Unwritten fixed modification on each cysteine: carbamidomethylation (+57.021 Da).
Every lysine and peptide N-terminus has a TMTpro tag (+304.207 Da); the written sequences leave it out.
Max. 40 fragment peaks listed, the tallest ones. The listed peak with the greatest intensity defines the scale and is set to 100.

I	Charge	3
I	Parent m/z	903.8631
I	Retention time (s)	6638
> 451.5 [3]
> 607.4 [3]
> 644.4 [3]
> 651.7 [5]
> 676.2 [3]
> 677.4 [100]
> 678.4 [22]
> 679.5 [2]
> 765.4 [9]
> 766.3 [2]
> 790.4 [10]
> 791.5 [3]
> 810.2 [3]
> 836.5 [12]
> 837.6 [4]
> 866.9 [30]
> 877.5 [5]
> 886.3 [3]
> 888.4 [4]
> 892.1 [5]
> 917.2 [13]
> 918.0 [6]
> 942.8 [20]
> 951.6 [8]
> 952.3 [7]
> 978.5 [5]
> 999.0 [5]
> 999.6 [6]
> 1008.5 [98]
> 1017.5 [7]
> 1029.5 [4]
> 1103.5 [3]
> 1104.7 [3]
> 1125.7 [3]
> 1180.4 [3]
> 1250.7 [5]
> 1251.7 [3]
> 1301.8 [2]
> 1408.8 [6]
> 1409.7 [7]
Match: VM[+15.9949]TIAPGLFGTPLLTSLPEK
Estimated confidence: secure, 99%
PTMs: oxidation on M2; Elemental formula: C113[13C]14H211N23[15N]4O34S; Bond coverage: 9 of 19; Source protein: 3-hydroxyacyl-CoA dehydrogenase type-2 (HSD17B10, Q99714); Organism: Homo sapiens; Order not shown by the fragments: V1-I4, P6-L8, G10-T11, P12-L14, P18-K20
Labelled peaks: 677.4 -> y3+; 678.4 -> y3+ M+1; 765.4 -> b4+; 766.3 -> b4+ M+1; 790.4 -> y4+; 791.5 -> y4+ M+1; 836.5 -> b5+; 837.6 -> b5+ M+1; 866.9 -> b14++; 877.5 -> y5+; 917.2 -> b15++; 951.6 -> b16-H2O++; 978.5 -> y6+; 1008.5 -> b17-H2O++; 1103.5 -> b8+; 1250.7 -> b9+; 1251.7 -> b9+ M+1; 1301.8 -> y9+; 1408.8 -> b11+

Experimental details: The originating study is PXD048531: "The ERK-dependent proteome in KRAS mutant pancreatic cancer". Species sampled: Homo sapiens. Recorded for this sample: material: cultured cells; health: pancreatic ductal adenocarcinoma (KRAS mutant); extract: total peptides (global proteome); multiplexed conditions: SCH772984 1 uM vs vehicle (DMSO), 1 h and 24 h; fraction: 15. Digestion enzyme: trypsin. Which instrument and fragmentation? Orbitrap Fusion Lumos and CID. Fragments were measured at unit resolution, so match them within 0.5 m/z.